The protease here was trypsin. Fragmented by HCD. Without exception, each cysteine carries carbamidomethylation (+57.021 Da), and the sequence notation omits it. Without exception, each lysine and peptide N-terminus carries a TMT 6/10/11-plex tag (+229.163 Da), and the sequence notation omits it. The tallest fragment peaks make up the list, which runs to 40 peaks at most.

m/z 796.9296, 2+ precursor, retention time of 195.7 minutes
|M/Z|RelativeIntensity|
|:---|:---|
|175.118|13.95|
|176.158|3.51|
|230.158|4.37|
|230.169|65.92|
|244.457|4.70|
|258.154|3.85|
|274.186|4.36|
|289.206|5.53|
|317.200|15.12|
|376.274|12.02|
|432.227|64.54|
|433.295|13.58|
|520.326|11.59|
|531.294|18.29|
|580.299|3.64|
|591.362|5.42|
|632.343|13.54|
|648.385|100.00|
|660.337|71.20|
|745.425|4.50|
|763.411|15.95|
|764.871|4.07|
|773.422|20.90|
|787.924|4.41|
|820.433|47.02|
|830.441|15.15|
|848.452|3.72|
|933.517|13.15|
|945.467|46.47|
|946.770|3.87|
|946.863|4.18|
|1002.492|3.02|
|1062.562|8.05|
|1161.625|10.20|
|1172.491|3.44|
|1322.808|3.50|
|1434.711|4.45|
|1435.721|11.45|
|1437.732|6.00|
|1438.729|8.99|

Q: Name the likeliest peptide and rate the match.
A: SDVEIGN[Deamidated]GASGK
Est. probability: 99%
Not ruled out: none

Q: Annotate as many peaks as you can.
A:
- whole tag, 230.169
- a1, 289.206
- b1, 317.200
- y1, 376.274
- b2, 432.227
- y2, 433.295
- y3, 520.326
- b3, 531.294
- y4, 591.362
- a4, 632.343
- y5, 648.385
- b4, 660.337
- a5, 745.425
- y6, 763.411
- b5, 773.422
- p-H2O++, 787.924
- y7, 820.433
- b6, 830.441
- y8, 933.517
- b7, 945.467
- b8, 1002.492
- y9, 1062.562
- y10, 1161.625

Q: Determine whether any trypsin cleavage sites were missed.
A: No missed sites.